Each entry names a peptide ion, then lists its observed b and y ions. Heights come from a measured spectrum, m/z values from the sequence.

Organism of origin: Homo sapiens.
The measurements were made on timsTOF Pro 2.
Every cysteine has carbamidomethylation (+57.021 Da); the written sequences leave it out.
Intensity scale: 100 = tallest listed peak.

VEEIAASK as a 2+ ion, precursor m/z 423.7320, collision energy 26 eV
234.145; 20.1 <y2>
305.182; 8.9 <y3>
358.161; 16.2 <b3>
376.219; 41.1 <y4>
471.245; 12.4 <b4>
489.303; 21.4 <y5>
618.346; 100.0 <y6>
700.351; 5.3 <b7>
747.388; 41.4 <y7>

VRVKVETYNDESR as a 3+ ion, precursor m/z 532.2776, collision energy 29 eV
256.177; 23.5 <b2>
262.151; 10.0 <y2>
291.708; 16.9 <b5++>
355.245; 17.8 <b3>
356.229; 15.1 <b6++>
391.194; 22.0 <y3>
406.753; 18.2 <b7++>
442.691; 12.7 <y7++>
483.340; 27.7 <b4>
488.285; 13.3 <b8++>
506.221; 48.7 <y4>
507.212; 22.7 <y8++>
545.306; 9.7 <b9++>
582.409; 12.9 <b5>
602.820; 12.1 <b10++>
620.263; 100.0 <y5>
711.451; 11.9 <b6>
783.327; 37.5 <y6>
812.499; 11.7 <b7>
884.374; 18.8 <y7>
975.562; 8.1 <b8>
1013.417; 11.6 <y8>
1089.605; 3.8 <b9>
1204.632; 8.0 <b10>
1339.649; 11.2 <y11>

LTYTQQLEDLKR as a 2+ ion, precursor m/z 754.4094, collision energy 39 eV
303.214; 72.6 <y2>
378.202; 89.5 <b3>
416.298; 100.0 <y3>
531.325; 49.5 <y4>
607.309; 55.8 <b5>
660.367; 43.2 <y5>
773.452; 38.9 <y6>
901.510; 90.5 <y7>
1029.569; 25.3 <y8>
1130.616; 36.8 <y9>
1293.680; 9.5 <y10>

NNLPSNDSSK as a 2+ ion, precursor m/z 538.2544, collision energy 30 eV
229.093; 37.2 <b2>
321.177; 19.3 <y3>
342.177; 28.4 <b3>
436.204; 19.9 <y4>
439.230; 17.2 <b4>
550.247; 26.6 <y5>
637.279; 34.7 <y6>
734.332; 100.0 <y7>
847.416; 12.4 <y8>
961.458; 6.0 <y9>

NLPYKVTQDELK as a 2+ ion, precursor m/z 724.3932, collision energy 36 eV
260.197; 100.0 <y2>
325.187; 30.5 <b3>
488.250; 24.4 <b4>
504.266; 19.8 <y4>
632.325; 7.6 <y5>
715.414; 54.2 <b6>
733.373; 45.0 <y6>
816.461; 58.8 <b7>
832.441; 35.9 <y7>
944.520; 48.9 <b8>
960.536; 70.2 <y8>
1059.547; 39.7 <b9>
1123.599; 35.1 <y9>
1188.589; 34.4 <b10>
1220.652; 84.7 <y10>

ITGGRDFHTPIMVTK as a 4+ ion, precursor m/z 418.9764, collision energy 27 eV
248.160; 100.0 <y2>
344.707; 47.1 <y6++>
347.229; 58.7 <y3>
374.193; 35.5 <b7++>
478.269; 22.7 <y4>
493.246; 57.6 <b9++>
541.773; 97.1 <b10++>
591.353; 40.7 <y5>
600.310; 27.9 <b6>
688.406; 48.8 <y6>
747.378; 30.2 <b7>
789.454; 29.7 <y7>
1195.622; 6.4 <b11>

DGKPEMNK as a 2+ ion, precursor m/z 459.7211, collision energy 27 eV
301.151; 58.6 <b3>
392.196; 50.0 <y3>
521.239; 37.0 <y4>
527.246; 16.7 <b5>
618.292; 100.0 <y5>
658.286; 35.2 <b6>
746.387; 27.1 <y6>
772.329; 28.4 <b7>

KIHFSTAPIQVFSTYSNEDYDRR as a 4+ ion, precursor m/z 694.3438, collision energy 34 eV
331.220; 31.3 <y2>
379.245; 27.6 <b3>
393.219; 63.8 <b7++>
427.194; 66.9 <y6++>
441.745; 75.4 <b8++>
526.314; 32.5 <b4>
527.731; 95.1 <y8++>
562.317; 71.8 <b10++>
609.263; 69.3 <y9++>
609.310; 21.5 <y4>
611.851; 45.4 <b11++>
613.346; 25.8 <b5>
659.787; 83.4 <y10++>
685.385; 65.0 <b12++>
703.303; 100.0 <y11++>
714.393; 57.7 <b6>
776.837; 92.0 <y12++>
779.425; 24.5 <b14++>
785.430; 49.7 <b7>
826.371; 61.3 <y13++>
882.483; 13.5 <b8>
890.400; 94.5 <y14++>
946.942; 50.3 <y15++>
967.423; 11.0 <y7>
995.469; 31.3 <y16++>
995.567; 50.3 <b9>
1054.455; 57.0 <y8>
1081.511; 29.4 <y18++>
1123.626; 40.5 <b10>
1222.694; 33.1 <b11>

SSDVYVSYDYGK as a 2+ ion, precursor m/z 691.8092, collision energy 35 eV
204.134; 0.6 <y2>
290.098; 57.4 <b3>
367.198; 25.2 <y3>
389.167; 42.9 <b4>
482.225; 21.5 <y4>
552.230; 16.8 <b5>
645.288; 32.2 <y5>
651.298; 9.6 <b6>
732.320; 100.0 <y6>
738.330; 4.2 <b7>
831.388; 77.1 <y7>
994.452; 70.4 <y8>
1016.421; 1.4 <b9>
1093.520; 10.2 <y9>
1208.547; 1.9 <y10>
1295.579; 3.3 <y11>